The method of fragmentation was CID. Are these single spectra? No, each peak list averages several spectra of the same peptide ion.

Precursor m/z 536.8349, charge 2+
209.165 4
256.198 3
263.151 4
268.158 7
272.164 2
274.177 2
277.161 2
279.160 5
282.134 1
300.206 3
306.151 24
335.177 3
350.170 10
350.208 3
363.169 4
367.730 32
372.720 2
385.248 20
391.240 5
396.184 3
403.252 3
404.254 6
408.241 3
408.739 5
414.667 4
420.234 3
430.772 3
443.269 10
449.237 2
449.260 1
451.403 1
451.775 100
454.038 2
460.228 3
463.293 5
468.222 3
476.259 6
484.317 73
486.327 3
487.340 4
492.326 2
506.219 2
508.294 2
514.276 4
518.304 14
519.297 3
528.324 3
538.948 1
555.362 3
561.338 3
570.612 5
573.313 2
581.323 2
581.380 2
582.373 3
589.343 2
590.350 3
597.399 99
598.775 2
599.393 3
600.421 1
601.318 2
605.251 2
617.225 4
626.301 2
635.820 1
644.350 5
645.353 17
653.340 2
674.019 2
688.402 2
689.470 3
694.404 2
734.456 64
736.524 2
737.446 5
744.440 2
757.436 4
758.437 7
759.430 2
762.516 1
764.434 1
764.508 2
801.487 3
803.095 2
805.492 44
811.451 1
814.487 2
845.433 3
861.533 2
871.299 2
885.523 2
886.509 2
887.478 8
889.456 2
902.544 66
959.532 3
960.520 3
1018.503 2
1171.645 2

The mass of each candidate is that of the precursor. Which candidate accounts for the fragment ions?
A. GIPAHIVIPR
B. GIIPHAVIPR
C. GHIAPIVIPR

A; GIPAHIVIPR. Ion matches (b and y): 15 for A, 10 for B and 8 for C.

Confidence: almost certain
Labelled peaks: 272.164 = y_2; 385.248 = y_3; 484.317 = y_4; 597.399 = y_5; 734.456 = y_6; 367.730 = y_6(2+); 805.492 = y_7; 403.252 = y_7(2+); 902.544 = y_8; 451.775 = y_8(2+); 268.158 = b_3; 476.259 = b_5; 589.343 = b_6; 688.402 = b_7; 801.487 = b_8; 885.523 = y_8-NH3; 561.338 = a_6; 306.151 = int. PAH; 350.208 = int. HIV; 463.293 = int. HIVI; 518.304 = int. PAHIV